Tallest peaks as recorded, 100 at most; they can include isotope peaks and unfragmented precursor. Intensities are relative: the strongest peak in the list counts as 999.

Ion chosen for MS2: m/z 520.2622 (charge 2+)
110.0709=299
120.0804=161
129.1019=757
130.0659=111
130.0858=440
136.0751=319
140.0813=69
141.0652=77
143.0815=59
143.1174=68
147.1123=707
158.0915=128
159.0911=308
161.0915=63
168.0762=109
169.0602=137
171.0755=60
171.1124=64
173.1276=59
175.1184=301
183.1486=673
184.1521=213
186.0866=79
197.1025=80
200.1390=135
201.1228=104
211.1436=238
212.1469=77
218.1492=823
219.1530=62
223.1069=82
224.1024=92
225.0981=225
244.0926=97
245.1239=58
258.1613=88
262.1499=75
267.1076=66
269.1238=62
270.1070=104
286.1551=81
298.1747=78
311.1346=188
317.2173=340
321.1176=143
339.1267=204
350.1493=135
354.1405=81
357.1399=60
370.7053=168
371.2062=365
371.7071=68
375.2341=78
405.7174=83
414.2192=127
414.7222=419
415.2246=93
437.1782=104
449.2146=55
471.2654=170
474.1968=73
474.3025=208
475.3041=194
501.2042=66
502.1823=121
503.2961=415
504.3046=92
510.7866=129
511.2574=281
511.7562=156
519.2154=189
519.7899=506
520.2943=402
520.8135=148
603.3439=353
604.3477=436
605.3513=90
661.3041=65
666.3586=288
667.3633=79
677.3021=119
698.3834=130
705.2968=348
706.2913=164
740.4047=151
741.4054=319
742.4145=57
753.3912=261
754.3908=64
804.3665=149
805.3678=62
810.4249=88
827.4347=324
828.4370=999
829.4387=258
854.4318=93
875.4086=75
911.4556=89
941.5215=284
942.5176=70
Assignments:
147.1123	y1
218.1492	y2
317.2173	y3
503.2961	y4
666.3586	y5
753.3912	y6
854.4318	y7
911.4556	y8
186.0866	b2
129.1019	y1-H2O
130.0858	y1-NH3
200.1390	y2-H2O
201.1228	y2-NH3
168.0762	b2-H2O
169.0602	b2-NH3
269.1238	b3-H2O
270.1070	b3-NH3
357.1399	b4-NH3
705.2968	b6-H2O
804.3665	b7-H2O
875.4086	b8-H2O
158.0915	a2
511.2574	prec-H2O++
437.1782	internal SYW
449.2146	internal YWV
136.0751	immonium Y
159.0911	immonium W
219.1530	y2 M+1
511.7562	prec-H2O++ M+1
667.3633	y5 M+1
754.3908	y6 M+1
805.3678	b7-H2O M+1
Peptide call: QGTSYWVAK
Probability: 0.99
Calculated monoisotopic mass: 1038.5134 Da
Precursor error: -3.5 ppm
Matched intensity: 38%
Bond coverage: 8 of 8
Order not shown by the fragments: none

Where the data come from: Enzymatic digestion was performed using trypsin. The peptide ions were fragmented by HCD; the mass spectrometer was Orbitrap Exploris 480.